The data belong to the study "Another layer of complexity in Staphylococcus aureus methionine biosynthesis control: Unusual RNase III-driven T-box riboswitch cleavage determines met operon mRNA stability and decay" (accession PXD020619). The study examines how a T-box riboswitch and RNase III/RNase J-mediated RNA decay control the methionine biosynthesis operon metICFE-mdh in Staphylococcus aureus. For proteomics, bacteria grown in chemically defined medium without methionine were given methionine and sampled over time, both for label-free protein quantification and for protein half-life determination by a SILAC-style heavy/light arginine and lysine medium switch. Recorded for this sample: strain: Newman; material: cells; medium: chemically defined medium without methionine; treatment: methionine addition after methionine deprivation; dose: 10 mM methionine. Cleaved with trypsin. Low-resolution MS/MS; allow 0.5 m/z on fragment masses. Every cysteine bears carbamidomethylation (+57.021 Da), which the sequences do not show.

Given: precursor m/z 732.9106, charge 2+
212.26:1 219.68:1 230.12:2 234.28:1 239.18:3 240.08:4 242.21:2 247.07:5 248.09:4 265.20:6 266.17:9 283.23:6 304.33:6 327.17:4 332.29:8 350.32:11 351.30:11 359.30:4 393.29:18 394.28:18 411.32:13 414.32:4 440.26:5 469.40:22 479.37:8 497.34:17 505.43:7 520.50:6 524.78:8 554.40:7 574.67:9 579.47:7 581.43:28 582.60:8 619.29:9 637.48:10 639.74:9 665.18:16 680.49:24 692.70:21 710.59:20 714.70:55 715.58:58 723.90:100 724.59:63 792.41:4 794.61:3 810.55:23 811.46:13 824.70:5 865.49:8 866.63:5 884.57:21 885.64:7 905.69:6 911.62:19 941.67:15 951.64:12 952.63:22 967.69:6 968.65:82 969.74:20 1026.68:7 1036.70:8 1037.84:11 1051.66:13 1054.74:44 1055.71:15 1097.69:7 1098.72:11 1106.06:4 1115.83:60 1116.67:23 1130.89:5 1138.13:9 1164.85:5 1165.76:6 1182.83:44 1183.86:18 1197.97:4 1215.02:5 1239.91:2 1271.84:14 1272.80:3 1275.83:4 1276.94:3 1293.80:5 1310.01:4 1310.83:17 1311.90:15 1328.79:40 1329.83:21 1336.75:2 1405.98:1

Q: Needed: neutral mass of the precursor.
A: 1463.807 Da, from (m/z − 1.00728) × 2.

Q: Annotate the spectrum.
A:
234.28 b3-NH3
265.20 y2-H2O
266.17 y2-NH3
283.23 y2
332.29 b4-H2O
350.32 b4
393.29 y3-H2O
394.28 y3-NH3
411.32 y3
469.40 a5
479.37 b5-H2O
497.34 b5
554.40 b6
581.43 y5
582.60 y5 iso1
637.48 b7-H2O
665.18 y13^2
723.90 p-H2O^2
810.55 y7
811.46 y7 iso1
884.57 b9
885.64 b9 iso1
911.62 y8
941.67 b10
951.64 y9-NH3
968.65 y9
969.74 y9 iso1
1026.68 a11
1036.70 b11-H2O
1054.74 b11
1055.71 b11 iso1
1097.69 y10-H2O
1098.72 y10-NH3
1115.83 y10
1116.67 y10 iso1
1164.85 b12-H2O
1165.76 b12-NH3
1182.83 b12
1183.86 b12 iso1
1271.84 y12
1272.80 y12 iso1
1293.80 b13-NH3
1310.83 b13
1311.90 b13 iso1
1328.79 y13
1329.83 y13 iso1

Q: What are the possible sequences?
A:
  K[+8.0142]GGVFGTTQGLQQK[+8.0142]	confident